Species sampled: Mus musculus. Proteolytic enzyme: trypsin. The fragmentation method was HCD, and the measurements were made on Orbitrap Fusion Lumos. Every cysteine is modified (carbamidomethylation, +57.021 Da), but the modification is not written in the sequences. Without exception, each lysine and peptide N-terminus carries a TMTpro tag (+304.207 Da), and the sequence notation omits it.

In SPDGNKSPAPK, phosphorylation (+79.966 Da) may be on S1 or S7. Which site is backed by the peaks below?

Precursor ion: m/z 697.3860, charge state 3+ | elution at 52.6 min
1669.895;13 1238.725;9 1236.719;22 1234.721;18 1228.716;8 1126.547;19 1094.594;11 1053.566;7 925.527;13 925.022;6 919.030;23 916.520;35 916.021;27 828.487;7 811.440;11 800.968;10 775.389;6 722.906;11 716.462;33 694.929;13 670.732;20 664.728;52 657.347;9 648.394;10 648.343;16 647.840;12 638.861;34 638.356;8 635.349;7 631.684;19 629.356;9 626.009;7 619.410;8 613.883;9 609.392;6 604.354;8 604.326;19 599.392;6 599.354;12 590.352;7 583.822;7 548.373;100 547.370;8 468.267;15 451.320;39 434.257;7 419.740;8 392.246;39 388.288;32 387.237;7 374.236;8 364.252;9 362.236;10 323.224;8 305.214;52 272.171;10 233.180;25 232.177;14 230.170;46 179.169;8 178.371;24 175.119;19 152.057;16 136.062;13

The evidence from b1 at 392.246, b3 at 604.326 and b6++ at 604.354 fits S7 and not S1. Modification site S7, peptide SPDGNKS[Phospho]PAPK.

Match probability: 0.99
Matched peaks: 451.320 -> y1, 548.373 -> y2, 619.410 -> y3, 716.462 -> y4, 392.246 -> b1, 604.326 -> b3, 775.389 -> b5, 604.354 -> b6++, 609.392 -> y6-H3PO4++, 694.929 -> y8-H3PO4++, 800.968 -> y10-H3PO4++, 638.861 -> b7-H3PO4++, 722.906 -> b9-H3PO4++, 364.252 -> a1, 664.728 -> precursor-H3PO4+++, 305.214 -> tag ion